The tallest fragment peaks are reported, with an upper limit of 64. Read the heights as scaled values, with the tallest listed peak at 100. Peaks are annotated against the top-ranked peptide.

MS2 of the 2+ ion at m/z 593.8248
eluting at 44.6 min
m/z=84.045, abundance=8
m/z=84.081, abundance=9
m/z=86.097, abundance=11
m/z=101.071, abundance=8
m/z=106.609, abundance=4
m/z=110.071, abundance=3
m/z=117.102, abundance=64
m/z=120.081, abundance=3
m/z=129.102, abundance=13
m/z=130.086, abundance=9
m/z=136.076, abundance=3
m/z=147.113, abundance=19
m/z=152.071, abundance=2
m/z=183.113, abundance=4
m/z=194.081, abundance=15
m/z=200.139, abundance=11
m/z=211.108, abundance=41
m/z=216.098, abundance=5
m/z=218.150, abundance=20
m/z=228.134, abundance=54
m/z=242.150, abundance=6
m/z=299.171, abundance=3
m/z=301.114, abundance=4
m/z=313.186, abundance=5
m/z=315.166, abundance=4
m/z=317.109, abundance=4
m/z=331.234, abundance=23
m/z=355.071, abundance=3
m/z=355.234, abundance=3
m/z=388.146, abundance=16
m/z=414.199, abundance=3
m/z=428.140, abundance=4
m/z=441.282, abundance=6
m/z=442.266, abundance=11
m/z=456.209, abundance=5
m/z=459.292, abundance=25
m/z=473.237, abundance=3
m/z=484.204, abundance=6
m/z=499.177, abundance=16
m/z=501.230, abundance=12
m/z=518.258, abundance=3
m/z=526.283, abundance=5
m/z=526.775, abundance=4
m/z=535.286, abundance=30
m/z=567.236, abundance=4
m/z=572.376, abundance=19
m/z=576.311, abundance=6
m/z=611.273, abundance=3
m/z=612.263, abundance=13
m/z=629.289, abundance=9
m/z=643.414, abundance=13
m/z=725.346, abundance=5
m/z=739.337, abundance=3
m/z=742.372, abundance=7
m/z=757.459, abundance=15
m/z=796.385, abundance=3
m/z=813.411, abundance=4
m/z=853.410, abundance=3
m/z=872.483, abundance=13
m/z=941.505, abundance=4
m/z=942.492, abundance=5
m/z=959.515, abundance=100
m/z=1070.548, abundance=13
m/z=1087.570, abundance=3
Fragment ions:
147.113 y1
218.150 y2
331.234 y3
459.292 y4
572.376 y5
643.414 y6
757.459 y7
872.483 y8
959.515 y9
1087.570 y10
228.134 b2
315.166 b3
129.102 y1-H2O
130.086 y1-NH3
441.282 y4-H2O
442.266 y4-NH3
941.505 y9-H2O
942.492 y9-NH3
1070.548 y10-NH3
535.286 y10-H2O^2
211.108 b2-NH3
200.139 a2
216.098 int(QS)
242.150 int(LQ)
299.171 int(NAL)
301.114 int(DNA)
313.186 int(ALQ)
317.109 int(SDN)
355.234 int(LQL)
388.146 int(SDNA)
414.199 int(DNAL)
84.045 Q-NH3 immonium
84.081 K-NH3 immonium
86.097 L/I immonium
101.071 Q immonium
Candidate peptides:
* VQSDNALQLAK (confident)
Chemical formula: C50H87N15O18 | Bonds covered: 10 of 10 | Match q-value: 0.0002 | Species: Segatella baroniae | Measured neutral mass: 1185.635 Da | Order not fixed by the main ion series: none

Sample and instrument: The sample was prepared from Segatella baroniae B14. Recorded for this sample: strain: B14; material: cells; medium: M2-B. The proteins had been digested by trypsin. Mass spectrometer: Q Exactive HF. Fragmentation method: HCD.